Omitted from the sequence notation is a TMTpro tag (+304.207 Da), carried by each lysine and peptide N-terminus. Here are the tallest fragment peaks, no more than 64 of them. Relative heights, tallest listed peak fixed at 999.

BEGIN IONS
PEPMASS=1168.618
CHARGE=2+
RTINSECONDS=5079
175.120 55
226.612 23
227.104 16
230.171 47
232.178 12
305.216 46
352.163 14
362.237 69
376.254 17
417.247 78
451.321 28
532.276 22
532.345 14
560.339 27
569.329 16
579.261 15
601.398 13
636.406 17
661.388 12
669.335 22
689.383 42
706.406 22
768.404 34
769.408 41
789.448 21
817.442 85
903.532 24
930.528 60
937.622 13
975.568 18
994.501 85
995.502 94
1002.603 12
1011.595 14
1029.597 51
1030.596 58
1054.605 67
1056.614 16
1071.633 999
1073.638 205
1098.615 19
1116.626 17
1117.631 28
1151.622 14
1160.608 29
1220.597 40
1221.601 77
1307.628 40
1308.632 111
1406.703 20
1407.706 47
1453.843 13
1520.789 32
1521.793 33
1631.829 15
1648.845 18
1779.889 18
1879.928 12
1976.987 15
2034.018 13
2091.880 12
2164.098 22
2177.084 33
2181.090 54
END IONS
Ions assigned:
ion	m/z
y1	175.120
y3	417.247
y4	532.276
y5	669.335
y6	768.404
y8	994.501
y10	1220.597
y11	1307.628
y12	1406.703
b1	362.237
b3	560.339
b4	689.383
b5	817.442
b6	930.528
b7	1029.597
b8	1116.626
b8-H2O	1098.615
a3	532.345
a4	661.388
a5	789.448
int(VHD)	352.163
tag ion	305.216
y8 isotope	995.502
b7 isotope	1030.596
First choice: GPTEQLVSPEPEVHDIER
How sure: 0.90
Mods: only the fixed ones | Elemental formula: C95[13C]7H163N25[15N]2O35 | Cleavages seen: 13 of 17 | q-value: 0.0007 | Source protein: Protein phosphatase 1A (Ppm1a, P49443) | Location: 209-226 | Taxon: Mus musculus | Precursor neutral mass: 2335.221 Da | Order not fixed by the main ion series: P2-T3, P9-E10, P11-E12, I16-E17

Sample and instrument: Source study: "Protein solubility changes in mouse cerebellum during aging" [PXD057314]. This sample is of Mus musculus origin. Sample conditions: run type: fraction series; material: cerebellum; fraction: 30. Protease for the digest: trypsin. These are HCD spectra acquired on Orbitrap Exploris 480.